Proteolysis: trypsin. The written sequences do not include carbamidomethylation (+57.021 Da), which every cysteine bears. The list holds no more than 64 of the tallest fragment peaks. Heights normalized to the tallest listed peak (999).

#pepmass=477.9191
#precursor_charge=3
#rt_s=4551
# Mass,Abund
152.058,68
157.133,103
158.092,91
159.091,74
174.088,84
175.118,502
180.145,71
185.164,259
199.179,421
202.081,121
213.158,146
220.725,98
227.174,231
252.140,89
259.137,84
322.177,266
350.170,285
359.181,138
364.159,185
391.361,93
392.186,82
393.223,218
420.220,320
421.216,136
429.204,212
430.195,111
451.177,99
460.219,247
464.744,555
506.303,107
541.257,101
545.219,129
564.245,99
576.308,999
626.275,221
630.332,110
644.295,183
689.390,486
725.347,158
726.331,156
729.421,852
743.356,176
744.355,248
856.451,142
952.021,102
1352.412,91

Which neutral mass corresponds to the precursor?
1430.735 Da, from (m/z − 1.00728) × 3.

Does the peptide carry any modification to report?
No modification to report.

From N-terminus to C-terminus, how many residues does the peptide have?
Residues: 14.

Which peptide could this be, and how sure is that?
NSIDDVVLVGGSTR [99%]

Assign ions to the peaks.
576.308	y6+
175.118	y1+
689.390	y7+
420.220	y4+
185.164	internal VL-CO
460.219	y5-NH3+
626.275	b6-H2O+
644.295	b6+
743.356	b7+
725.347	b7-H2O+
726.331	b7-NH3+
213.158	internal VL
856.451	b8+
545.219	b5+
202.081	b2+
430.195	b4+
158.092	y1-NH3+
174.088	a2+
259.137	y2-NH3+